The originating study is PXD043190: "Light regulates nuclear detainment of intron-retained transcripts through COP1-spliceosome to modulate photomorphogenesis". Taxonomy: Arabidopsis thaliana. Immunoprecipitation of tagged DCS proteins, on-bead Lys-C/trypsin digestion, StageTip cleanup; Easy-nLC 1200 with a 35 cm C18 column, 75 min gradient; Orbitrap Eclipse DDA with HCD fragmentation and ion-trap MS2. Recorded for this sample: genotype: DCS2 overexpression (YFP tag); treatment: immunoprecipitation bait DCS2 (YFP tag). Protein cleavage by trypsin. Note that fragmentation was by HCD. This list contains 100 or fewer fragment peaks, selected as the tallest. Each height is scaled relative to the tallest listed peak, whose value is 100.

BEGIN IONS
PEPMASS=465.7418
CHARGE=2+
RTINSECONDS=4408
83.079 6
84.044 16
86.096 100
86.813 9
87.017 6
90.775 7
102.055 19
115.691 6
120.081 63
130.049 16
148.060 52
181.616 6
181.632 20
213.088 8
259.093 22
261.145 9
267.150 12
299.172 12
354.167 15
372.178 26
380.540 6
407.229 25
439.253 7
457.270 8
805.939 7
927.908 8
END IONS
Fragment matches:
148.060  y1 +E
261.145  y2 +L
259.093  b2 +EE
372.178  b3 +I
130.049  y1-H2O
354.167  b3-H2O
102.055  a1
299.172  int. IAN
84.044  E-H2O immonium
86.096  L/I immonium
Top hit: EEIIANLE, probability 0.95
PTMs: none; Chemical formula: C40H67N9O16; Backbone bonds with an ion: 4 of 7; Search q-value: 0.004; Neutral mass: 929.469 Da; Stretches of unproven order: I4-N6